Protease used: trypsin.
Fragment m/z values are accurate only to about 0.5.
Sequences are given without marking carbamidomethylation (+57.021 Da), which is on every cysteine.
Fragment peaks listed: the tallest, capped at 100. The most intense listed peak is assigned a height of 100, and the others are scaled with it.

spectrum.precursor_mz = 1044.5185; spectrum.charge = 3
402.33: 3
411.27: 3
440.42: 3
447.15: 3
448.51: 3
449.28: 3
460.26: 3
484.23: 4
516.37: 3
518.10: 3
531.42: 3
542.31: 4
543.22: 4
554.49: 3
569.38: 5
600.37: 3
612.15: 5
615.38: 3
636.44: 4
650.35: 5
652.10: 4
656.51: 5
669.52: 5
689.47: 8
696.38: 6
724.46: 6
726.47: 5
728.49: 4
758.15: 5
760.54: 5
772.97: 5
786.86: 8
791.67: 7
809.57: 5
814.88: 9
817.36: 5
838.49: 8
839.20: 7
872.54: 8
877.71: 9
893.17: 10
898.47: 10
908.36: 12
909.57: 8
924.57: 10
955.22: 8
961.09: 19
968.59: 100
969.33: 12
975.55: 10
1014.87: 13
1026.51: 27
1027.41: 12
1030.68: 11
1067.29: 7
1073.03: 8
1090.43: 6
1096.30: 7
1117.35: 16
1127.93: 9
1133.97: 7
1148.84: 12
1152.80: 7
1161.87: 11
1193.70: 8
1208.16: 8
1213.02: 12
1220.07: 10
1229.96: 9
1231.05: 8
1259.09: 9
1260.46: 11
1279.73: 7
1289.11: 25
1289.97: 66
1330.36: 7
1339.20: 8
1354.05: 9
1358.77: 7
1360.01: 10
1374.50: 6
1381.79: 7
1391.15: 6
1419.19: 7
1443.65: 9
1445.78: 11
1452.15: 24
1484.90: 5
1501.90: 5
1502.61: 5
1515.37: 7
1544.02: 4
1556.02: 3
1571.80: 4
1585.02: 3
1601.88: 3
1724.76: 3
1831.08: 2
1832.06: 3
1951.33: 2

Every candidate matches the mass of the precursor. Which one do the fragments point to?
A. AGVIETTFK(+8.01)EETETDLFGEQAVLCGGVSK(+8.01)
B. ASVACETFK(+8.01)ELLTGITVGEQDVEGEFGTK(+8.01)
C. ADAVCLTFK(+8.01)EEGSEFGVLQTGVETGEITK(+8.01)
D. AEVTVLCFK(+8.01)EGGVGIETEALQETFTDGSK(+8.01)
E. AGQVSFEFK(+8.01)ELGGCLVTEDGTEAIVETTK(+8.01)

A = AGVIETTFK(+8.01)EETETDLFGEQAVLCGGVSK(+8.01). Compare the matched b and y ions: 19 for A, 7 for B, 9 for C, 9 for D and 10 for E.

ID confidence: very high
Ion assignments:
m/z 615.38: y6
m/z 728.49: y7
m/z 772.97: b14++
m/z 809.57: y8-H2O
m/z 898.47: y9
m/z 968.59: y26+++
m/z 1026.51: y10
m/z 1027.41: y10 iso1
m/z 1193.70: b22-H2O++
m/z 1259.09: b23++
m/z 1339.20: b24++
m/z 1360.01: y13
m/z 1445.78: b27++
m/z 1502.61: y27++